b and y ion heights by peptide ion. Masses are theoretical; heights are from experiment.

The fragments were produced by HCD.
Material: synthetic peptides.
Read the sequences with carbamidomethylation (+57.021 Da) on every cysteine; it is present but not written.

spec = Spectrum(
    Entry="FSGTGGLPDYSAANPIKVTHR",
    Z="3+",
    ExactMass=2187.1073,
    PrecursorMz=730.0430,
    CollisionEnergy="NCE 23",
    peaks=[(175.119, 2, "y1"), (207.116, 9, "y3++"), (235.108, 11, "b2"), (292.129, 1, "b3"), (312.178, 1, "y2"), (393.177, 5, "b4"), (413.226, 1, "y3"), (425.767, 2, "y7++"), (450.198, 2, "b5"), (482.788, 1, "y8++"), (507.220, 1, "b6"), (512.294, 1, "y4"), (518.307, 1, "y9++"), (553.825, 1, "y10++"), (597.341, 1, "y11++"), (620.304, 7, "b7"), (640.389, 1, "y5"), (678.873, 4, "y12++"), (736.386, 2, "y13++"), (784.913, 100, "y14++"), (832.384, 1, "b9"), (841.455, 7, "y15++"), (850.526, 3, "y7"), (869.965, 15, "y16++"), (898.476, 32, "y17++"), (949.000, 7, "y18++"), (964.569, 1, "y8"), (977.511, 24, "y19++"), (1021.027, 8, "y20++"), (1035.606, 1, "y9"), (1193.675, 1, "y11"), (1356.738, 1, "y12"), (1568.818, 1, "y14")]
)

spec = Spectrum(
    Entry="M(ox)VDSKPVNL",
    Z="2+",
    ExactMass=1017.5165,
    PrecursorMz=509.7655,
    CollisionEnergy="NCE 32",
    peaks=[(132.102, 32, "y1"), (246.145, 39, "y2"), (247.111, 38, "b2"), (337.663, 2, "b6++"), (345.213, 4, "y3"), (362.138, 18, "b3"), (387.197, 2, "b7++"), (442.266, 100, "y4"), (444.218, 3, "b8++"), (449.170, 11, "b4"), (570.361, 12, "y5"), (577.265, 7, "b5"), (657.393, 27, "y6"), (772.420, 75, "y7"), (871.488, 13, "y8"), (887.429, 6, "b8")]
)

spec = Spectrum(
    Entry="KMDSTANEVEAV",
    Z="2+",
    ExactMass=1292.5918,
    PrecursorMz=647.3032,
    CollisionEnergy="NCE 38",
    peaks=[(118.086, 49, "y1"), (189.123, 44, "y2"), (439.190, 18, "b8++"), (634.286, 23, "b6"), (748.329, 36, "b7"), (877.372, 100, "b8"), (976.440, 25, "b9")]
)

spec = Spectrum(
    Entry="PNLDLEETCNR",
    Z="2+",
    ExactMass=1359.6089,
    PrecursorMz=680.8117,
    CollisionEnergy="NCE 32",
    peaks=[(175.119, 6, "y1"), (212.103, 100, "b2"), (289.162, 5, "y2"), (325.187, 21, "b3"), (440.214, 34, "b4"), (449.193, 9, "y3"), (550.240, 27, "y4"), (553.298, 5, "b5"), (679.283, 41, "y5"), (682.341, 4, "b6"), (808.325, 62, "y6"), (811.383, 1, "b7"), (921.409, 59, "y7"), (1036.436, 69, "y8"), (1149.521, 50, "y9"), (1263.563, 33, "y10")]
)

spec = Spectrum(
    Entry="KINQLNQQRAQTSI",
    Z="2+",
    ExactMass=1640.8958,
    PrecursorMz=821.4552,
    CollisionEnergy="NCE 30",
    peaks=[(219.134, 13, "y2"), (242.186, 16, "b2"), (320.182, 9, "y3"), (356.229, 11, "b3"), (448.240, 8, "y4"), (484.288, 6, "b4"), (562.320, 9, "b9++"), (597.372, 26, "b5"), (597.839, 12, "b10++"), (661.868, 81, "b11++"), (675.378, 31, "y6"), (700.866, 7, "y12++"), (711.415, 12, "b6"), (712.392, 62, "b12++"), (755.908, 60, "b13++"), (803.437, 41, "y7"), (839.473, 11, "b7"), (931.496, 33, "y8"), (967.532, 10, "b8"), (1045.538, 100, "y9"), (1123.633, 13, "b9"), (1158.623, 54, "y10"), (1194.670, 13, "b10"), (1286.681, 28, "y11"), (1400.724, 85, "y12"), (1513.808, 19, "y13")]
)

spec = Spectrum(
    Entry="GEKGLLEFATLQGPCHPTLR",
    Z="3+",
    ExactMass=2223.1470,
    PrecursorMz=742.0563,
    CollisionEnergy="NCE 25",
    peaks=[(175.119, 13, "y1"), (312.185, 6, "y5++"), (315.166, 13, "b3"), (372.188, 15, "b4"), (440.727, 29, "y7++"), (469.237, 50, "y8++"), (485.272, 46, "b5"), (486.303, 48, "y4"), (523.779, 6, "b10++"), (533.267, 16, "y9++"), (589.809, 17, "y10++"), (598.356, 30, "b6"), (623.362, 11, "y5"), (640.332, 17, "y11++"), (644.351, 9, "b12++"), (675.851, 27, "y12++"), (721.388, 5, "b14++"), (727.398, 23, "b7"), (749.385, 34, "y13++"), (813.906, 46, "y14++"), (869.933, 14, "b16++"), (870.448, 95, "y15++"), (874.467, 12, "b8"), (880.446, 31, "y7"), (926.991, 24, "y16++"), (937.467, 71, "y8"), (945.504, 15, "b9"), (955.501, 100, "y17++"), (1019.549, 14, "y18++"), (1025.525, 10, "b19++"), (1046.552, 15, "b10"), (1065.526, 37, "y9"), (1159.636, 9, "b11"), (1178.610, 6, "y10"), (1287.694, 7, "b12")]
)

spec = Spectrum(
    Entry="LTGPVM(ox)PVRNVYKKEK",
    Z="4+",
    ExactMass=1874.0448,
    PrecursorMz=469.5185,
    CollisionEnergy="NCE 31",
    peaks=[(147.113, 10, "y1"), (215.139, 28, "b2"), (276.155, 12, "y2"), (348.208, 1, "y5++"), (404.250, 12, "y3"), (420.919, 2, "y10+++"), (468.282, 2, "b5"), (469.931, 5, "y11+++"), (502.954, 5, "y12+++"), (532.345, 6, "y4"), (532.814, 5, "y8++"), (533.973, 2, "b14+++"), (535.304, 100, "y13+++"), (554.312, 73, "y14+++"), (576.987, 3, "b15+++"), (587.994, 12, "y15+++"), (630.875, 98, "y10++"), (695.409, 13, "y5"), (704.392, 59, "y11++"), (753.927, 36, "y12++"), (802.453, 18, "y13++"), (830.964, 7, "y14++"), (908.520, 1, "y7"), (1260.742, 1, "y10")]
)

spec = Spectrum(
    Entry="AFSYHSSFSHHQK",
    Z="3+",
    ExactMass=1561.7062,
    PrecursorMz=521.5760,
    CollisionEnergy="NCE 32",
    peaks=[(147.113, 8, "y1"), (219.113, 21, "b2"), (275.171, 9, "y2"), (306.145, 4, "b3"), (318.664, 1, "y5++"), (412.230, 17, "y3"), (435.714, 1, "y7++"), (479.230, 8, "y8++"), (547.760, 58, "y9++"), (549.289, 8, "y4"), (629.292, 18, "y10++"), (636.321, 9, "y5"), (672.808, 100, "y11++"), (708.808, 1, "b12++"), (746.342, 29, "y12++"), (783.390, 7, "y6"), (870.422, 16, "y7"), (957.454, 36, "y8"), (1094.513, 6, "y9")]
)